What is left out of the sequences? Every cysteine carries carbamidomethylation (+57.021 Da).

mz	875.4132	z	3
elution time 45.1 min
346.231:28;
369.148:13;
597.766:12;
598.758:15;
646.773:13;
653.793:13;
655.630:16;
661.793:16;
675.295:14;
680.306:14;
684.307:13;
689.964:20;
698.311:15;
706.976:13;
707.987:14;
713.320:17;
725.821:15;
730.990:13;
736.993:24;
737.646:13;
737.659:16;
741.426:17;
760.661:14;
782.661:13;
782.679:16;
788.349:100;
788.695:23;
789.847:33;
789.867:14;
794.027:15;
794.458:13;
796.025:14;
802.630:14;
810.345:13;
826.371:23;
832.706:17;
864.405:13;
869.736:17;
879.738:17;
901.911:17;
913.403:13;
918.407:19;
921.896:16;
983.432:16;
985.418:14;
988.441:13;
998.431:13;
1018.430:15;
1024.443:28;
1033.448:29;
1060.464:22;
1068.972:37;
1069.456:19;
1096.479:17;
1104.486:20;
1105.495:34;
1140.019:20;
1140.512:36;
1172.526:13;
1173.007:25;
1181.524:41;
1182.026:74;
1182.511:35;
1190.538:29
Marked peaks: y3 = 346.231, b7 = 810.345, b10 2+ = 597.766, b11 2+ = 661.793, b12 2+ = 725.821, b13 2+ = 789.867, b15 2+ = 918.407, b17 2+ = 1033.448, b18 2+ = 1068.972, b19 2+ = 1104.486, b20 2+ = 1140.019, b21 2+ = 1190.538, b17-H2O 2+ = 1024.443, b18-NH3 2+ = 1060.464, b21-H2O 2+ = 1181.524, b21-NH3 2+ = 1182.026, prec-NH3 3+ = 869.736, b20 2+ isotope = 1140.512
Peptide: AACEQLHQQQQQQQEETAAATLL
Confidence in the match: 99%
Next best: none close
Mods: only the fixed ones | Error: -4.5 ppm | Cleavages seen: 11 of 22 | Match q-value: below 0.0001 | From protein: Transcriptional activator protein Pur-alpha (PURA, Q00577) | Protein positions: 290-312 | Termini: one end was not made by the enzyme | Stretches of unproven order: A1-H7, Q14-E15, E16-T17

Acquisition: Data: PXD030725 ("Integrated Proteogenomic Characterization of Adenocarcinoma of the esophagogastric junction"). Material from Homo sapiens was analysed. Sample details: material: esophagogastric junction tissue. Proteolysis: trypsin. The instrument used was autoflex.